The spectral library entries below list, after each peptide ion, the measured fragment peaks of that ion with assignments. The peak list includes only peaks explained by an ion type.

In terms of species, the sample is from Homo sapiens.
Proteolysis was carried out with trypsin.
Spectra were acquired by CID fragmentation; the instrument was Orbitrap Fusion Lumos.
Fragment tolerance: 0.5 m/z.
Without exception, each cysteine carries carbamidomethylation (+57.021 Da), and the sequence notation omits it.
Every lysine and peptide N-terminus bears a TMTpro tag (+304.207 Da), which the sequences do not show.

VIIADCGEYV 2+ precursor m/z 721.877
281.16 27 y2
404.26 13 b1
517.36 14 b2
630.51 30 b3
701.53 42 b4
713.07 52 precursor-18^2+
742.35 12 y6
813.38 13 y7
816.51 15 b5
926.38 10 y8
976.59 20 b6
1162.64 100 b8
1163.57 25 b8 iso1
Chance of being right: 0.99

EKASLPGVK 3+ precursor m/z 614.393
451.40 21 y1
512.83 19 b4^2+
550.33 12 y2
560.36 15 b5-18^2+
569.36 73 b5^2+
608.41 8 precursor-18^3+
704.49 100 y4 or y8^2+
Chance of being right: 0.99

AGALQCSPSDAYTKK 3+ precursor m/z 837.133
376.21 18 b1
451.36 36 y1
504.44 30 b3
609.85 100 y5^2+
617.39 35 b4
745.45 31 b5
759.94 54 y8^2+
803.04 26 y9^2+
883.53 33 y2
905.47 21 b6
984.67 31 y3
985.66 17 y3 iso1
992.49 34 b7
1004.00 17 y12^2+
1067.66 20 y14^2+
1291.61 54 b10
Chance of being right: 0.99